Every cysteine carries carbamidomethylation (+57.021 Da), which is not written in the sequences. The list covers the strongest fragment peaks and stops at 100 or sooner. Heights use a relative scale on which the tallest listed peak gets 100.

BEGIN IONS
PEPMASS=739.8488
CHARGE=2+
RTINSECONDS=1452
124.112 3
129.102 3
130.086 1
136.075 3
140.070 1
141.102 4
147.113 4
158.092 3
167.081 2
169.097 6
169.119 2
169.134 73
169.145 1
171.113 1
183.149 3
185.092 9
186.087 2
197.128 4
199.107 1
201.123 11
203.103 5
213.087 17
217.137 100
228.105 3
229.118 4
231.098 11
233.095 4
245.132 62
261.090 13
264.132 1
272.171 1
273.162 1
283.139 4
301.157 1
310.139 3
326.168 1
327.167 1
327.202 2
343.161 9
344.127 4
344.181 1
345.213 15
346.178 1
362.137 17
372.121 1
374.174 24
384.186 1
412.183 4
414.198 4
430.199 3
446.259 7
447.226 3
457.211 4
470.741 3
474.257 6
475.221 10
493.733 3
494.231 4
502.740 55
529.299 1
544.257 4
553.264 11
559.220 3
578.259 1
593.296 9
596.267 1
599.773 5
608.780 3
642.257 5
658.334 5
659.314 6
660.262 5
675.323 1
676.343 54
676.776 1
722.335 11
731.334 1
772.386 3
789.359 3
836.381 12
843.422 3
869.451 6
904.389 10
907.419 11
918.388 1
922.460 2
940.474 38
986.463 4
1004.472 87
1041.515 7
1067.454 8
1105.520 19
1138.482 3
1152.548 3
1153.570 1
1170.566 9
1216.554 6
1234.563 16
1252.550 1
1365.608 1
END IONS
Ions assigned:
129.102 y1-H2O
130.086 y1-NH3
141.102 int. PA-CO
147.113 y1
158.092 int. AN-CO
169.097 int. PA
171.113 int. TP-CO
186.087 int. AN
199.107 int. TP
203.103 int. ET-CO
213.087 int. ET-H2O
217.137 a2
231.098 int. ET
233.095 int. ME-CO
245.132 b2
261.090 int. ME
283.139 int. PAN
327.202 y3-H2O
344.127 int. MET-H2O
345.213 y3
346.178 a3
362.137 int. MET
374.174 b3
384.186 int. TPAN
412.183 int. PANE
446.259 y4
447.226 a4
457.211 b4-H2O
470.741 y9-CH4SO^2
475.221 b4
493.733 y9-H2O^2
494.231 y9-NH3^2
502.740 y9^2
529.299 y5-CH4SO
544.257 y10-H2O^2
553.264 y10^2
559.220 int. PANEM[Oxidation]
593.296 y5
608.780 y11-H2O^2
660.262 int. PANEM[Oxidation]T
722.335 y6
731.334 parent-NH3^2
772.386 y7-CH4SO
836.381 y7
843.422 y8-CH4SO
907.419 y8
940.474 y9-CH4SO
986.463 y9-H2O
1004.472 y9
1041.515 y10-CH4SO
1105.520 y10
1170.566 y11-CH4SO
1216.554 y11-H2O
1234.563 y11
1365.608 y12
Peptide call: LMETPANEM[Oxidation]TPTK
Reliability: secure, 99%
PTMs: oxidation on M9 | Formula: C61H103N15O23S2 | Calculated monoisotopic mass: 1477.6793 Da | Precursor mass error: +2.6 ppm | Intensity explained: 71% | Source protein: Cytosol aminopeptidase (LAP3, P00727) | Measured neutral mass: 1477.683 Da | Residues the ladder does not order: P11-T12
Apparently also in the isolation window: DINAYNGEEPTEK, 2+, precursor 740.34. Ions: b2 229.118, b3 343.161, b4 414.198, y4 474.257, y7 789.359

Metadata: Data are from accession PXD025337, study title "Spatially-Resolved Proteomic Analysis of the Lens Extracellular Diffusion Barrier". The origin of the sample is Bos taurus. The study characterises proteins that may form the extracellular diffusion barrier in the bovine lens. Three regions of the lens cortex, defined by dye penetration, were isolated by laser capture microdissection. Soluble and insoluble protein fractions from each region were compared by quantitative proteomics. Cleaved with trypsin. The mass spectrometer used was Q Exactive Plus, with HCD as the fragmentation method.